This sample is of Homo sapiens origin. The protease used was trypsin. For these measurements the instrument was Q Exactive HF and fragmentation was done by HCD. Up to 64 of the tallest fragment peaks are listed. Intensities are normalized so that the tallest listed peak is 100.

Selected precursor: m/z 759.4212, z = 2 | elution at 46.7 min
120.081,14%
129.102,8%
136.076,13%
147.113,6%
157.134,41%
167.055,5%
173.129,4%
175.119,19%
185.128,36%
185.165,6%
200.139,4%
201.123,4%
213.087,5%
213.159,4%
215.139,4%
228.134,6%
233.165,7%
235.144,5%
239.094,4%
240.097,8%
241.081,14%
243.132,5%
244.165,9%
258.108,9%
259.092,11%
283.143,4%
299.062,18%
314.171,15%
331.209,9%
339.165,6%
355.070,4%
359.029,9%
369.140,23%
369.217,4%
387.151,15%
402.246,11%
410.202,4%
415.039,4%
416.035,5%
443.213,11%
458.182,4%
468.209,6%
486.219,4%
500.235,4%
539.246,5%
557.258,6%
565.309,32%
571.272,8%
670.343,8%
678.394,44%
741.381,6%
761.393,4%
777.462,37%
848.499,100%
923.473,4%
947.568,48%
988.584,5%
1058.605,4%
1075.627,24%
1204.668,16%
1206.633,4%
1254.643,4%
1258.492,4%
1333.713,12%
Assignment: AIEEQVAVIYAGVR, probability 0.99
PTMs: none; Monoisotopic mass: 1516.8249 Da; Precursor mass error: +1.9 ppm; Cleavages seen: 11 of 13; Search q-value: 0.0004; Species: Homo sapiens; Neutral mass: 1516.828 Da; Peptide ends: one end was not made by the enzyme; Residues whose order the peaks leave open: A1-I2, G12-V13
Explained peaks:
120.081,14% n/a
129.102,8% n/a
136.076,13% immonium Y
147.113,6% n/a
157.134,41% a2
167.055,5% n/a
173.129,4% n/a
175.119,19% y1
185.128,36% b2
185.165,6% internal VI-CO
200.139,4% internal QV-CO
201.123,4% n/a
213.087,5% n/a
213.159,4% internal VI
215.139,4% internal IE-CO
228.134,6% internal QV
233.165,7% n/a
235.144,5% n/a
239.094,4% n/a
240.097,8% internal EQ-H2O
241.081,14% internal EE-H2O
243.132,5% internal IE
244.165,9% n/a
258.108,9% internal EQ
259.092,11% internal EE
283.143,4% n/a
299.062,18% n/a
314.171,15% b3
331.209,9% y3
339.165,6% n/a
355.070,4% n/a
359.029,9% n/a
369.140,23% internal EEQ-H2O
369.217,4% n/a
387.151,15% internal EEQ
402.246,11% y4
410.202,4% n/a
415.039,4% n/a
416.035,5% n/a
443.213,11% b4
458.182,4% n/a
468.209,6% n/a
486.219,4% internal EEQV
500.235,4% internal IEEQ
539.246,5% n/a
557.258,6% n/a
565.309,32% y5
571.272,8% b5
670.343,8% b6
678.394,44% y6
741.381,6% b7
761.393,4% n/a
777.462,37% y7
848.499,100% y8
923.473,4% n/a
947.568,48% y9
988.584,5% n/a
1058.605,4% y10-NH3
1075.627,24% y10
1204.668,16% y11
1206.633,4% n/a
1254.643,4% n/a
1258.492,4% n/a
1333.713,12% y12